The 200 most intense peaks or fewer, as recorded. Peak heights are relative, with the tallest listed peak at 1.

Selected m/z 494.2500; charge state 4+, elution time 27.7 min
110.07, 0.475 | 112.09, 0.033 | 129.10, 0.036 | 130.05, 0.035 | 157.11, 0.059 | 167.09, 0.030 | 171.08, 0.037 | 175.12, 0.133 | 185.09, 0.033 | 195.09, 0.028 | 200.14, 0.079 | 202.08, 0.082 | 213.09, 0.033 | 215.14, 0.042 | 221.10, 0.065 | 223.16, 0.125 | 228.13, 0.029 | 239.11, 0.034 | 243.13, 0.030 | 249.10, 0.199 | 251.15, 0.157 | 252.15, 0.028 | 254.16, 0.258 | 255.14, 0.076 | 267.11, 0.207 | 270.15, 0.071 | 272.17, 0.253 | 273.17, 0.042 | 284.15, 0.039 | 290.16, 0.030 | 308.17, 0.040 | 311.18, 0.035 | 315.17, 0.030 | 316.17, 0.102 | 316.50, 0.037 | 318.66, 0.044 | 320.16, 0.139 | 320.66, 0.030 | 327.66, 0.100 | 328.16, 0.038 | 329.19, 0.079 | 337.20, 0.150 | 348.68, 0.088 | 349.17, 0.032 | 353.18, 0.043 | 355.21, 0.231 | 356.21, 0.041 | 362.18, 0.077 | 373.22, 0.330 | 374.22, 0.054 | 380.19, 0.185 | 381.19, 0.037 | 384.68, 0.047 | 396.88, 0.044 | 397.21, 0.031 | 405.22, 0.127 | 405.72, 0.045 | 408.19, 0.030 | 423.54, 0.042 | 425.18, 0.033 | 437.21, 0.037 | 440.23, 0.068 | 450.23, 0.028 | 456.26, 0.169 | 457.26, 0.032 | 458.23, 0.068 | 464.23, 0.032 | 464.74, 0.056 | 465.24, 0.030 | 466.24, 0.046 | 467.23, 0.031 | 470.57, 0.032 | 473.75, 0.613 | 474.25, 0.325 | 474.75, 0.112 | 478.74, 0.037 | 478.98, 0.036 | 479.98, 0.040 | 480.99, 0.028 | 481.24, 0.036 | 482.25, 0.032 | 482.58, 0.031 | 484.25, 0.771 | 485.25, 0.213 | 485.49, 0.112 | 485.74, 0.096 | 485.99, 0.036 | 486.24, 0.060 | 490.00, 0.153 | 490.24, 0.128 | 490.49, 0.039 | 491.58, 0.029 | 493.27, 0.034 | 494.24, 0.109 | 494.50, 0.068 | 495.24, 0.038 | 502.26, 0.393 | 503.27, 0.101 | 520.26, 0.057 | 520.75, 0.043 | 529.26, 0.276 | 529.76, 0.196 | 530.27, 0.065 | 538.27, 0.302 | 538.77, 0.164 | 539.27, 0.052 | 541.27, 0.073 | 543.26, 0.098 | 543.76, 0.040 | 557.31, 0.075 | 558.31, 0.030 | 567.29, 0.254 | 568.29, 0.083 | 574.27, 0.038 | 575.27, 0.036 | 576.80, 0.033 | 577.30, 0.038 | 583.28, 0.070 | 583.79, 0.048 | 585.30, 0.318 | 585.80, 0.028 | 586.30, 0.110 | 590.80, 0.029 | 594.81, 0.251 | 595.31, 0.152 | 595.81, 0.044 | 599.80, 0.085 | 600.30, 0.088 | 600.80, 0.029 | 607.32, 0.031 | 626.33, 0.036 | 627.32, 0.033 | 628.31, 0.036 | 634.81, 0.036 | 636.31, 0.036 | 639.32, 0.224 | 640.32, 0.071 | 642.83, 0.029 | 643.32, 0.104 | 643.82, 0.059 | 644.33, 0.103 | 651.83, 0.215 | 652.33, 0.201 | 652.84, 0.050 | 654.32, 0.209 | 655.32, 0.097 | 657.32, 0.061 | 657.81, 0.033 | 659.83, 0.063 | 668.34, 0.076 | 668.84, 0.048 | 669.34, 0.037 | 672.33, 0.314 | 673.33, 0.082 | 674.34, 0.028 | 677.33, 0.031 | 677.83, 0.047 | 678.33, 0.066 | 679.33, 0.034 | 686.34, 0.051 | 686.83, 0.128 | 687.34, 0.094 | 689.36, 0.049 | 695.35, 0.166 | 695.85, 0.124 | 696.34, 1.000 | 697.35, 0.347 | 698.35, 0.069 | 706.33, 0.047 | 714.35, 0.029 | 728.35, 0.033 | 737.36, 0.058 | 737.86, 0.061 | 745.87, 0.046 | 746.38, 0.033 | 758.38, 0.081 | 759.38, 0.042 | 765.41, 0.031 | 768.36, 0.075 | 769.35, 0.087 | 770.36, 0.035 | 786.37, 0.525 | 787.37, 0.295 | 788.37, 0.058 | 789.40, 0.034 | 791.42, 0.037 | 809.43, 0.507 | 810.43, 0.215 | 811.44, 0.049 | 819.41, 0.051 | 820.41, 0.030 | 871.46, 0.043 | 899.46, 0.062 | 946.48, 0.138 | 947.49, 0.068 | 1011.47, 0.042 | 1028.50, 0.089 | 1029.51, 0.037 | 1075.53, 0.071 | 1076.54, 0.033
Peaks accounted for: y(1) +R 175.12, y(2) +P 272.17, y(3) +T 373.22, y(4) +E 502.26, y(5) +H 639.32, y(5)^2 320.16, y(6) +G 696.34, y(6)^2 348.68, y(7) +L 809.43, y(7)^2 405.22, y(8) +H 946.48, y(8)^2 473.75, y(8)^3 316.17, y(9) +E 1075.53, y(9)^2 538.27, y(10)^2 +L 594.81, y(10)^3 396.88, y(11)^2 +N 651.83, y(12)^2 +S 695.35, y(13)^2 +T 745.87, b(2) +RP 254.16, b(3) +T 355.21, b(4) +E 484.25, b(5) +T 585.30, b(6) +S 672.33, b(7) +N 786.37, b(8) +L 899.46, b(8)^2 450.23, b(9) +E 1028.50, b(10)^2 +H 583.28, b(12)^2 +LG 668.34, b(13)^3 +H 491.58, y(1)-H2O 157.11, y(2)-NH3 255.14, y(6)-H2O 678.33, y(7)-H2O 791.42, y(8)-H2O^2 464.74, y(9)-H2O^2 529.26, y(11)-H2O^2 642.83, y(11)-NH3^2 643.32, y(12)-H2O^2 686.34, y(12)-NH3^2 686.83, y(13)-NH3^2 737.36, b(3)-H2O 337.20, b(4)-H2O 466.24, b(4)-NH3 467.23, b(5)-H2O 567.29, b(5)-H2O^2 284.15, b(6)-H2O 654.32, b(6)-H2O^2 327.66, b(7)-H2O 768.36, b(7)-NH3 769.35, b(7)-H2O^2 384.68, b(9)-NH3 1011.47, b(12)-NH3^2 659.83, b(13)-NH3^2 728.35, a(4) 456.26, a(5) 557.31, a(6) 644.33, a(7) 758.38, a(8) 871.46, p-NH3^4 490.00, internal GH-CO 167.09, internal GH 195.09, internal NL-CO 200.14, internal SN 202.08, internal LE-CO 215.14, internal HL-CO 223.16, internal NL 228.13, internal EH-CO 239.11, internal LE 243.13, internal EH-H2O 249.10, internal HL 251.15, internal EH 267.11, internal HLG 308.17, internal SNL 315.17, internal LEH-H2O 362.18, internal LEH 380.19, internal GHET 425.18, internal EHLG 437.21, internal NLEH 494.24, immonium H 110.07, immonium R-NH3 112.09, internal HL isotope 252.15, y(2) isotope 273.17, y(8)^3 isotope 316.50, y(5)^2 isotope 320.66, b(6)-H2O^2 isotope 328.16, y(6)^2 isotope 349.17, b(3) isotope 356.21, y(3) isotope 374.22, internal LEH isotope 381.19, y(10)^3 isotope 397.21, y(7)^2 isotope 405.72, a(4) isotope 457.26, y(8)-H2O^2 isotope 465.24, y(8)^2 isotope 474.25, y(8)^2 2nd isotope 474.75, b(4) isotope 485.25, p-NH3^4 isotope 490.24, p-NH3^4 2nd isotope 490.49, internal NLEH isotope 495.24, y(4) isotope 503.27, y(9)-H2O^2 isotope 529.76, y(9)-H2O^2 2nd isotope 530.27, y(9)^2 isotope 538.77, y(9)^2 2nd isotope 539.27, b(5)-H2O isotope 568.29, b(10)^2 isotope 583.79, b(5) isotope 586.30, y(10)^2 isotope 595.31, y(10)^2 2nd isotope 595.81, y(5) isotope 640.32, y(11)-NH3^2 isotope 643.82, y(11)^2 isotope 652.33, b(6)-H2O isotope 655.32, b(12)^2 isotope 668.84, b(12)^2 2nd isotope 669.34, b(6) isotope 673.33, b(6) 2nd isotope 674.34, y(6)-H2O isotope 679.33, y(12)-NH3^2 isotope 687.34, y(12)^2 isotope 695.85, y(6) isotope 697.35, y(6) 2nd isotope 698.35, y(13)-NH3^2 isotope 737.86, y(13)^2 isotope 746.38, a(7) isotope 759.38, b(7)-NH3 isotope 770.36, b(7) isotope 787.37, b(7) 2nd isotope 788.37, y(7) isotope 810.43, y(7) 2nd isotope 811.44, y(8) isotope 947.49, b(9) isotope 1029.51, y(9) isotope 1076.54
First choice: RPTETSNLEHLGHETPR (0.99)
Modified residues: none
Elemental formula: C82H132N28O29
Calculated monoisotopic mass: 1972.9715 Da
Precursor error: -0.3 ppm
Matched intensity: 86%
From protein: N-acetylglucosamine-1-phosphotransferase subunit gamma (GNPTG, Q9UJJ9)
Position in protein: 272-288
Taxon: Homo sapiens
Order taken from the database: R1-P2

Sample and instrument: The sample under study is from Homo sapiens. Fragmentation = HCD.